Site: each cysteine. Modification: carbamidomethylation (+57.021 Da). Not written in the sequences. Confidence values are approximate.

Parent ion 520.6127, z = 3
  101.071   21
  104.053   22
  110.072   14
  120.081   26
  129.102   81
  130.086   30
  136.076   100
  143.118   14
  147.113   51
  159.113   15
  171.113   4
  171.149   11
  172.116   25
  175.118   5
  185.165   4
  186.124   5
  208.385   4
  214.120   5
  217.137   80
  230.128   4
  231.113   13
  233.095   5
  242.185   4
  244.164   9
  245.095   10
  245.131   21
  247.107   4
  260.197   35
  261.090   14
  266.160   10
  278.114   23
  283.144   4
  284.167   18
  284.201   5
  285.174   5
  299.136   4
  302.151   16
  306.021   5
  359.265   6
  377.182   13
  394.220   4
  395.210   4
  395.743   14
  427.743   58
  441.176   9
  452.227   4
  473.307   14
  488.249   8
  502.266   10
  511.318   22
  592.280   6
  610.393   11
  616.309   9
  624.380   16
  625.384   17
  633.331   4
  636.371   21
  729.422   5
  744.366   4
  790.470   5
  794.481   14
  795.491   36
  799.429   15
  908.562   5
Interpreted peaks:
147.113  y1 +K
260.197  y2 +L
359.265  y3 +V
473.307  y4 +N
636.371  y5 +Y
799.429  y6 +Y
633.331  b5
129.102  y1-H2O
130.086  y1-NH3
242.185  y2-H2O
488.249  b4-NH3
616.309  b5-NH3
744.366  b6-NH3
592.280  b9-H2O^2
101.071  a1
377.182  int YNV
441.176  int YYN
120.081  immonium F
136.076  immonium Y
Possible identities:
  QFKTQQYYNVLK [0.99]
PTMs: none | Elemental formula: C73H110N18O20 | Calculated monoisotopic mass: 1558.8144 Da | Intensity explained: 43% | Backbone bonds with an ion: 7 of 11 | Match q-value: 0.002 | Source protein: Medium-chain acyl-CoA ligase ACSF2, mitochondrial (ACSF2, Q96CM8) | Position in protein: 180-191 | Species: Homo sapiens | Order not fixed by the main ion series: Q1-Q5

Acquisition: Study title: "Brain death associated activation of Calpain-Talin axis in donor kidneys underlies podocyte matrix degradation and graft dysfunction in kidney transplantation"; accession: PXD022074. In terms of species, the sample is from Homo sapiens. Proteins were subjected to digestion with trypsin. The instrument was Q Exactive HF.